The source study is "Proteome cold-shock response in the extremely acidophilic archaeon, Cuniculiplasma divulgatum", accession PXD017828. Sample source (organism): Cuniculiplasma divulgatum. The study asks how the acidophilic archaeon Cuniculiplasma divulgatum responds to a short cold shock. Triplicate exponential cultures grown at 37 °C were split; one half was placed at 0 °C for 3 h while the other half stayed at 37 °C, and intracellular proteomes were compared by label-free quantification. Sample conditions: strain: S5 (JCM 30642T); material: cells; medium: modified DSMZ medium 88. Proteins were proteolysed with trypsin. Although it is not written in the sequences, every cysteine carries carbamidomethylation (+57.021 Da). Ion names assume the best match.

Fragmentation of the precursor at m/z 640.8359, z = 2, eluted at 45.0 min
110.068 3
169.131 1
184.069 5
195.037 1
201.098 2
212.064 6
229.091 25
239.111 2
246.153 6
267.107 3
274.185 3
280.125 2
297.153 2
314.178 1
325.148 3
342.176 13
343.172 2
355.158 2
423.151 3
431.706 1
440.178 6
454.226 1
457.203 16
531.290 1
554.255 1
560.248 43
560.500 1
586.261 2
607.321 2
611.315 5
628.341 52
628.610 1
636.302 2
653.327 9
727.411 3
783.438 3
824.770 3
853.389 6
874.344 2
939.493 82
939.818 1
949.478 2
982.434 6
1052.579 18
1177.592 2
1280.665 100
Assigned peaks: a2 at 201.10 | b2-17 at 212.06 | b2 at 229.09 | y2 at 274.19 | a3 at 314.18 | b3-17 at 325.15 | b3 at 342.18 | internal-PGAE at 355.16 | b4-17 at 440.18 | internal-PGAEV at 454.23 | b4 at 457.20 | y5 at 531.29 | b5 at 554.26 | y6-17 at 611.32 | y6 at 628.34 | b6-17 at 636.30 | b6 at 653.33 | y7 at 727.41 | y9 at 939.49 | y10 at 1052.58 | prec at 1280.67
Potential peptides: {"NNIDPVPGAEVR": 0.99}
PTMs: none
Chemical formula: C54H89N17O19
Mass error: +4.0 ppm
Explained intensity: 77%
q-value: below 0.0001
Protein match: peptidylprolyl isomerase (CPM_1476, A0A1N5VTK7)
Location: 100-111